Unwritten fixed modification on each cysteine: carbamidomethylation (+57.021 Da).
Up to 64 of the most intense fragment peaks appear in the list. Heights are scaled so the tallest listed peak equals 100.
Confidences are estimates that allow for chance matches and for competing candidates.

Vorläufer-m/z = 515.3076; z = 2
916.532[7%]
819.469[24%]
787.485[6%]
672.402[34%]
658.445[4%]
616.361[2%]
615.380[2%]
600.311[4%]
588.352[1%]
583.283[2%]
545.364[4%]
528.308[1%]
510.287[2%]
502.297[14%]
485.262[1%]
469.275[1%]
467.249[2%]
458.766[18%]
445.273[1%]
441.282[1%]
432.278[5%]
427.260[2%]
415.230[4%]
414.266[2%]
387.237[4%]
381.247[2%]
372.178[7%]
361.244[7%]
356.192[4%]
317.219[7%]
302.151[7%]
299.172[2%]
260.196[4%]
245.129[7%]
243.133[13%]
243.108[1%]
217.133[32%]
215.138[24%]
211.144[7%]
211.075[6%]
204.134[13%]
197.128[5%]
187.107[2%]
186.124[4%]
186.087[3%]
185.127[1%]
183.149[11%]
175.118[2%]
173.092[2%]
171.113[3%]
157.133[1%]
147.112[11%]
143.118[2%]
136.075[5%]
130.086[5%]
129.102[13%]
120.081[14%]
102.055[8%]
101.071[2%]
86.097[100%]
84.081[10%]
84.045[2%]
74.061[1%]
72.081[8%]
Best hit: IPFGIGQIGK [0.50]; or LPFGIGQIGK [0.50]
Mass alone cannot separate the I and L versions.
Observed mass: 1028.601 Da
Matched peaks, taking the likeliest candidate:
mz,ion
147.112,y1
204.134,y2
317.219,y3
445.273,y4
502.297,y5
615.380,y6
672.402,y7
819.469,y8
916.532,y9
458.766,y9^2
211.144,b2
415.230,b4
528.308,b5
129.102,y1-H2O
130.086,y1-NH3
186.124,y2-H2O
187.107,y2-NH3
485.262,y5-NH3
183.149,a2
387.237,a4
143.118,internal GI-CO
171.113,internal GI
186.087,internal GQ
217.133,internal PF-CO
245.129,internal PF
299.172,internal IGQ
302.151,internal PFG
356.192,internal GIGQ
600.311,internal PFGIGQ
84.045,immonium Q-NH3
84.081,immonium K-NH3
86.097,immonium L/I
101.071,immonium Q
120.081,immonium F

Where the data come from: Recorded for this sample: organism: human gut metagenome; material: feces. Protein cleavage by trypsin. Data acquired on Q Exactive HF.